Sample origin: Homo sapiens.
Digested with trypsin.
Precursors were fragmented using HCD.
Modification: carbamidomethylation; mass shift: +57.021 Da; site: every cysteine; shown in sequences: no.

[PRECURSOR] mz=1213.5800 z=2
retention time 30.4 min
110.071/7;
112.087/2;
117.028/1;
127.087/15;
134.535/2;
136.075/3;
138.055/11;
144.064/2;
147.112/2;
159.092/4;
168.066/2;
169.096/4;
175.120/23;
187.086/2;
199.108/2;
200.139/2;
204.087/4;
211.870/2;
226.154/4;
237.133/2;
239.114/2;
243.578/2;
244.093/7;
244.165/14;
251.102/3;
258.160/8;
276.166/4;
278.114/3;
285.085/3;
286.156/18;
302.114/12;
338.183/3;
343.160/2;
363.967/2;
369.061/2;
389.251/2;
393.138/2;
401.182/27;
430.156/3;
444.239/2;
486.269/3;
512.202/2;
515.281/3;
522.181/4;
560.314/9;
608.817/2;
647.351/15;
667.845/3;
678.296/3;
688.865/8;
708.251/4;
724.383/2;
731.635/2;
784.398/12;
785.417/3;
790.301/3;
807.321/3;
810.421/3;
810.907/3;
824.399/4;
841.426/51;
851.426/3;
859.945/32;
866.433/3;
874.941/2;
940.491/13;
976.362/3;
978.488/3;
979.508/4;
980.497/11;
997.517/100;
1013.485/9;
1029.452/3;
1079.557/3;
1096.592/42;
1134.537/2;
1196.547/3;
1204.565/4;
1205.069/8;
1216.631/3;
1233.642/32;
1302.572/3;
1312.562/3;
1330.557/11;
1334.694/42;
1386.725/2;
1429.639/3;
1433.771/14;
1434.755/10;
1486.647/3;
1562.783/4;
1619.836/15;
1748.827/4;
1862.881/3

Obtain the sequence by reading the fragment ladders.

The precursor at m/z 1213.5800 with charge 2+ has a neutral mass of 2425.145 Da.

y-ion ladder, read starting at the C-terminus, from H2O plus a proton (19.018):
y1 175.120: +156.102 = R
y2 276.166: +101.046 = T
y3 389.251: +113.085 = L/I
y5 560.314: +171.063 = a gap consistent with G + N
y6 647.351: +87.037 = S
y7 784.398: +137.047 = H
y8 841.426: +57.028 = G
y9 940.491: +99.065 = V
y10 997.517: +57.026 = G
y11 1096.592: +99.075 = V
y12 1233.642: +137.050 = H
y13 1334.694: +101.052 = T
y14 1433.771: +99.077 = V
y(n) 1619.836: +186.065 = a gap consistent with W, or A + D, or E + G
Last y ion to whole peptide (MH+): 806.32 = unidentified residues

The b series is read from the N-terminus and starts from a proton (1.007):
b2 286.156: +285.149 = a gap consistent with E + R, or V + W
b3 401.182: +115.026 = D
b5 678.296: +277.114 = a gap consistent with N + Y
b6 807.321: +129.025 = E
b(n) 1330.557: +523.236 = unidentified residues
b(n) 1429.639: +99.082 = V
b(n) 1486.647: +57.008 = G

Sequence with mass gaps: <285.149>D<277.114>E<186.065>VTHVGVGHS<171.063>LTR. Leu and Ile weigh the same, so both are written L.

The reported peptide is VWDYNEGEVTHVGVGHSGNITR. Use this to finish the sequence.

Gap 285.149 -> VW (285.148)
Gap 277.114 -> YN (277.106)
Gap 186.065 -> GE (186.064)
Gap 171.063 -> GN (171.064)
Whole peptide: calculated 2425.141 Da, measured 2425.145.

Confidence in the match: 0.99
Interpreted peaks: 110.071 is imm. H, 112.087 is imm. R-NH3, 136.075 is imm. Y, 159.092 is imm. W, 175.120 is y1, 237.133 is int. HV, 239.114 is int. TH, 244.093 is int. NE, 258.160 is a2, 276.166 is y2, 278.114 is int. YN, 286.156 is b2, 302.114 is int. WD, 338.183 is int. VTH, 389.251 is y3, 393.138 is int. DYN, 401.182 is b3, 430.156 is int. NEGE, 486.269 is y4-NH3, 522.181 is int. DYNE, 560.314 is y5, 608.817 is y12-NH3++, 647.351 is y6, 667.845 is y13++, 678.296 is b5, 784.398 is y7, 790.301 is b6-NH3, 807.321 is b6, 810.421 is y16++, 824.399 is y8-NH3, 841.426 is y8, 866.433 is y17-NH3++, 874.941 is y17++, 940.491 is y9, 976.362 is b8-NH3, 979.508 is y10-H2O, 980.497 is y10-NH3, 997.517 is y10, 1013.485 is y19++, 1079.557 is y11-NH3, 1096.592 is y11, 1204.565 is prec-H2O++, 1205.069 is prec-NH3++, 1216.631 is y12-NH3, 1233.642 is y12, 1302.572 is a11, 1312.562 is b11-H2O, 1330.557 is b11, 1334.694 is y13, 1429.639 is b12, 1433.771 is y14, 1486.647 is b13, 1562.783 is y15, 1619.836 is y16, 1862.881 is y18